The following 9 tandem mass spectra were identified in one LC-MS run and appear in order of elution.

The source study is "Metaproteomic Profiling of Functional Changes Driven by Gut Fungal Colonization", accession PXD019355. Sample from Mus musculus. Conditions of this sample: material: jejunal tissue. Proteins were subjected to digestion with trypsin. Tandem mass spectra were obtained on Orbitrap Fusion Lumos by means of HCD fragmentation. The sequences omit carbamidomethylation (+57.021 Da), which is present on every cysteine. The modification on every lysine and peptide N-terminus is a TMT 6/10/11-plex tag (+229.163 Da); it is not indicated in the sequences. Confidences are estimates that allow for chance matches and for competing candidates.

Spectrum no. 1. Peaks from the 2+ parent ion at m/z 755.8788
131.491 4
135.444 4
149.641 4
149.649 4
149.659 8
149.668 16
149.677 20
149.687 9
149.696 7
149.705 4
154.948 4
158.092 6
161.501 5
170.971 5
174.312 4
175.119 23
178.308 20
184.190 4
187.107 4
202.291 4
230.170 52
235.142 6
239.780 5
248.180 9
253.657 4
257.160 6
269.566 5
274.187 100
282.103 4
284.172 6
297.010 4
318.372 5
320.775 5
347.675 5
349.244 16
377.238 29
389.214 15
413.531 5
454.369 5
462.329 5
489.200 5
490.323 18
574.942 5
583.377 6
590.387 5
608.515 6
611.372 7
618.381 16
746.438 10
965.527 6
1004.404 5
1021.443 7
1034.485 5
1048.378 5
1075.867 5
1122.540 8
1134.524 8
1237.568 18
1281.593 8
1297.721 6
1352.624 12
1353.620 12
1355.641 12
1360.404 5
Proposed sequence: FIQQCTDDVR (confidence 0.99)
What each peak is:
y_1: 175.119
y_2: 274.187
y_3: 389.214
y_8: 1021.443
y_9: 1134.524
b_1: 377.238
b_2: 490.323
b_3: 618.381
b_4: 746.438
b_7: 1122.540
b_8: 1237.568
y_1-NH3: 158.092
y_2-NH3: 257.160
y_8-NH3: 1004.404
a_1: 349.244
a_2: 462.329
a_3: 590.387
tag ion: 230.170

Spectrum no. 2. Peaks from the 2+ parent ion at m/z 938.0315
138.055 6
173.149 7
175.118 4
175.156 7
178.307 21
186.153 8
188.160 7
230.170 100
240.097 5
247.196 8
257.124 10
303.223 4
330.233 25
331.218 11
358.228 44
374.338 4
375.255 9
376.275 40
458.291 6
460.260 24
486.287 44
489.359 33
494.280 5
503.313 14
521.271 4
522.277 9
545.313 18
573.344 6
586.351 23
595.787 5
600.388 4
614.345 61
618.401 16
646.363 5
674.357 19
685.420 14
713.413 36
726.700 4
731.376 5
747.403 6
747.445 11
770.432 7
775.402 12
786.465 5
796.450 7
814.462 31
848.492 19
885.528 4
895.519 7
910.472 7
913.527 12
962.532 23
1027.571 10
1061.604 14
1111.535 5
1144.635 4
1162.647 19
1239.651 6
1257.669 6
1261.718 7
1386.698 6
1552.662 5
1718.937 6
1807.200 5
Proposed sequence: QQQVTVNTEELK (confidence 0.99)
What each peak is:
y_1: 376.275
y_2: 489.359
y_3: 618.401
y_4: 747.445
y_5: 848.492
y_6: 962.532
y_7: 1061.604
y_8: 1162.647
y_9: 1261.718
b_1: 358.228
b_2: 486.287
b_3: 614.345
b_4: 713.413
b_5: 814.462
b_6: 913.527
b_7: 1027.571
b_9: 1257.669
b_10: 1386.698
y_3-H2O: 600.388
y_8-H2O: 1144.635
b_5-H2O: 796.450
b_6-H2O: 895.519
b_9-H2O: 1239.651
a_1: 330.233
a_2: 458.291
a_3: 586.351
a_4: 685.420
a_5: 786.465
internal QQ: 257.124
tag ion: 230.170

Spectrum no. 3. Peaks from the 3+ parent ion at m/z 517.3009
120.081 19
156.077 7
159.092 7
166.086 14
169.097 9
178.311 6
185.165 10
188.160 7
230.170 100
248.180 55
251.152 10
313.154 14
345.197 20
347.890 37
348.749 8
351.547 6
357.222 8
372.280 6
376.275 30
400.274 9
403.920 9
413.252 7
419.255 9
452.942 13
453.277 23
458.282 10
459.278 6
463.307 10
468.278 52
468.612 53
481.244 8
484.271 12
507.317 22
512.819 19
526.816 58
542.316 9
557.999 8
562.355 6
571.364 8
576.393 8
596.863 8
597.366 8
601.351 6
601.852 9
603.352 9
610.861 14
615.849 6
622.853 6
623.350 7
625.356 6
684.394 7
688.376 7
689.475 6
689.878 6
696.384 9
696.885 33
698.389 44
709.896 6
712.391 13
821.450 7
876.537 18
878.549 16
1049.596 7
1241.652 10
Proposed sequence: DRPNKPAFF (confidence 0.99)
What each peak is:
y_1: 166.086
y_2: 313.154
y_4: 481.244
y_7: 1049.596
y_8++: 603.352
b_1: 345.197
b_2++: 251.152
b_4: 712.391
b_2-NH3: 484.271
b_5-NH3++: 526.816
b_7-NH3++: 610.861
b_8-NH3++: 684.394
F immonium: 120.081
tag ion: 230.170

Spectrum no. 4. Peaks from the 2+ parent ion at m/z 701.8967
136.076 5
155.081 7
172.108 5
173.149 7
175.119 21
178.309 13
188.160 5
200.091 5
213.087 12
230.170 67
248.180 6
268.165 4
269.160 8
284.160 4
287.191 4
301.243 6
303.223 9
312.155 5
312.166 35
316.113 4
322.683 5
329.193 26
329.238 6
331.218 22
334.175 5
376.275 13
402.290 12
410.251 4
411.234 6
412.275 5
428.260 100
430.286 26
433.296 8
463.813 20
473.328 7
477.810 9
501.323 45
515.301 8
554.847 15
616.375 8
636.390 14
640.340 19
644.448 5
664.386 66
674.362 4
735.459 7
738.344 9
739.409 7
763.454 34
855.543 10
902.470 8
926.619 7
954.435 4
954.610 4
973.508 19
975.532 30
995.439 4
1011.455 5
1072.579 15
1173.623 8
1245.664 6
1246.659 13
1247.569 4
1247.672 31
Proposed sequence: TVAYVPDVPGR (confidence 0.99)
What each peak is:
y_1: 175.119
y_3: 329.193
y_4: 428.260
y_6: 640.340
y_7: 739.409
y_8: 902.470
y_9: 973.508
y_10: 1072.579
b_1: 331.218
b_2: 430.286
b_3: 501.323
b_4: 664.386
b_5: 763.454
b_7: 975.532
y_3-NH3: 312.166
y_4-H2O: 410.251
y_4-NH3: 411.234
b_2-H2O: 412.275
a_1: 303.223
a_2: 402.290
a_3: 473.328
a_4: 636.390
a_5: 735.459
internal PG: 155.081
internal PD: 213.087
internal VPD: 312.155
internal VAY: 334.175
Y immonium: 136.076
tag ion: 230.170

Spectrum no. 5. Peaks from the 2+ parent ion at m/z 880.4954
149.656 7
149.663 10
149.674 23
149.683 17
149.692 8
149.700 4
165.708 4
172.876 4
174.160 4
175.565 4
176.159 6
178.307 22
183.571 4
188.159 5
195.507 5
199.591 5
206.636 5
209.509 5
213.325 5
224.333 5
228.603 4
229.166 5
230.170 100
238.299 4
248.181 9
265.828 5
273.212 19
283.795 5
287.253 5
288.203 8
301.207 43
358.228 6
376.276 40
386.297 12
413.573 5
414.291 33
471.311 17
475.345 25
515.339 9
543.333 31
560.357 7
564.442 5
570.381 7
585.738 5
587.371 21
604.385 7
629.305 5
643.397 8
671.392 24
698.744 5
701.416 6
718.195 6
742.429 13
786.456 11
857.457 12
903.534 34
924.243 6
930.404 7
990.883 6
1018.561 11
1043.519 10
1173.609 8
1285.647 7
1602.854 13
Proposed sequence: ALEQAN(+0.98)GELEVK (confidence 0.99)
What each peak is:
y_1: 376.276
y_2: 475.345
y_3: 604.385
y_6: 903.534
y_7: 1018.561
b_1: 301.207
b_2: 414.291
b_3: 543.333
b_4: 671.392
b_5: 742.429
b_6: 857.457
b_8: 1043.519
b_10: 1285.647
a_1: 273.212
a_2: 386.297
a_3: 515.339
a_4: 643.397
tag ion: 230.170

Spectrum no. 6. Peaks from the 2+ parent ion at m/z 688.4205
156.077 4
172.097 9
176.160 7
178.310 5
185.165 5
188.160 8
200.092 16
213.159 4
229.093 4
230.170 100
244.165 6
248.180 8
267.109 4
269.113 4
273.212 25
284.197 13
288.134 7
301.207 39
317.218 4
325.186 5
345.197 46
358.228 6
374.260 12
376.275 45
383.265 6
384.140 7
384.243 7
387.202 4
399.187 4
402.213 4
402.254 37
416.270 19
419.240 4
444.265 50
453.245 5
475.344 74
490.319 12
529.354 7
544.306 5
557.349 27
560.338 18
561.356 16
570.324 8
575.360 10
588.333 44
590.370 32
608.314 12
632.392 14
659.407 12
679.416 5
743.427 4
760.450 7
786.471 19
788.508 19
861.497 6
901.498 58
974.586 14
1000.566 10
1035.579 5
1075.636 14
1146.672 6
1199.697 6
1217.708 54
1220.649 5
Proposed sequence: ATWVVDVK (confidence 0.99)
What each peak is:
y_1: 376.275
y_2: 475.344
y_3: 590.370
y_5: 788.508
y_6: 974.586
y_7: 1075.636
b_1: 301.207
b_2: 402.254
b_3: 588.333
b_5: 786.471
b_6: 901.498
b_7: 1000.566
b_2-H2O: 384.243
b_3-H2O: 570.324
a_1: 273.212
a_2: 374.260
a_3: 560.338
precursor-H2O++: 679.416
internal TW: 288.134
internal TWV: 387.202
tag ion: 230.170

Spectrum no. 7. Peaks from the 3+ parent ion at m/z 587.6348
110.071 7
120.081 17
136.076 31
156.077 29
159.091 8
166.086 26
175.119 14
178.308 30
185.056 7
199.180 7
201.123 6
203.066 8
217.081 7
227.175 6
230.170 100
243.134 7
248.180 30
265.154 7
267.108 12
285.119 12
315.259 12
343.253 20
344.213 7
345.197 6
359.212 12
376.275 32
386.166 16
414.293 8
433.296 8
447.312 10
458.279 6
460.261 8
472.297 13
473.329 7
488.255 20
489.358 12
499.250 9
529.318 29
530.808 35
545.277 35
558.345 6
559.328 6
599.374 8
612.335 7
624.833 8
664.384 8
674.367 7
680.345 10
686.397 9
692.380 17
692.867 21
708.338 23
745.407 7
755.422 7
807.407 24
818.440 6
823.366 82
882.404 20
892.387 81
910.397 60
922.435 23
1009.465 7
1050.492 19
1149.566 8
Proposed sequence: IEGYDDQVLITEH (confidence 0.99)
What each peak is:
y_1: 156.077
y_2: 285.119
y_3: 386.166
y_4: 499.250
y_5: 612.335
b_1: 343.253
b_2: 472.297
b_3: 529.318
b_4: 692.380
b_5: 807.407
b_6: 922.435
b_7: 1050.492
b_8: 1149.566
y_2-H2O: 267.108
b_4-H2O: 674.367
a_1: 315.259
a_4: 664.384
H immonium: 110.071
Y immonium: 136.076
tag ion: 230.170

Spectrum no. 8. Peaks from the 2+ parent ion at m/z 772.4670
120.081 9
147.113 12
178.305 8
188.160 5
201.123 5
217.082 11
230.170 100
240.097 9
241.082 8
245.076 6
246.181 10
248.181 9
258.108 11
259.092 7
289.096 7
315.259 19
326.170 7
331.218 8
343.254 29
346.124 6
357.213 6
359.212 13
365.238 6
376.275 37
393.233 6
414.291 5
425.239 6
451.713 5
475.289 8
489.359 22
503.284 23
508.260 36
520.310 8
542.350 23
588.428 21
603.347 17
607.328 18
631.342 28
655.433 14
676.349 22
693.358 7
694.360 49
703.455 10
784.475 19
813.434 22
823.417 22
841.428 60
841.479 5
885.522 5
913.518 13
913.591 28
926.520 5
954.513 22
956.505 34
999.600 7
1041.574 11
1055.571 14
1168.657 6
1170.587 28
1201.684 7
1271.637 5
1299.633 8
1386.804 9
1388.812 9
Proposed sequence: LCQPLDVLK (confidence 0.99)
What each peak is:
y_1: 376.275
y_2: 489.359
y_3: 588.428
y_4: 703.455
y_6: 913.591
y_8: 1201.684
b_1: 343.254
b_2: 503.284
b_3: 631.342
b_5: 841.479
b_6: 956.505
b_7: 1055.571
b_8: 1168.657
a_1: 315.259
a_2: 475.289
a_3: 603.347
internal PLD: 326.170
internal PLDV: 425.239
tag ion: 230.170

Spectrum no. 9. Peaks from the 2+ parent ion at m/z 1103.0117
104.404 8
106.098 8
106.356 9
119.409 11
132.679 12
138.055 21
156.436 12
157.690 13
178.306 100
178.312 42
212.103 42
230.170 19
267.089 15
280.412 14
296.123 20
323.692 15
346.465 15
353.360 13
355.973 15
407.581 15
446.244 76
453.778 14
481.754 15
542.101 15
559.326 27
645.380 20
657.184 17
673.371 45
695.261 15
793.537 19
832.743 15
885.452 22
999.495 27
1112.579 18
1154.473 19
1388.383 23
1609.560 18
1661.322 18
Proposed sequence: TDLNPDNLQGGDDLDPNY (confidence 0.90)
What each peak is:
y_2: 296.123
b_2: 446.244
b_3: 559.326
b_4: 673.371
b_6: 885.452
b_7: 999.495
b_8: 1112.579
a_4: 645.380
tag ion: 230.170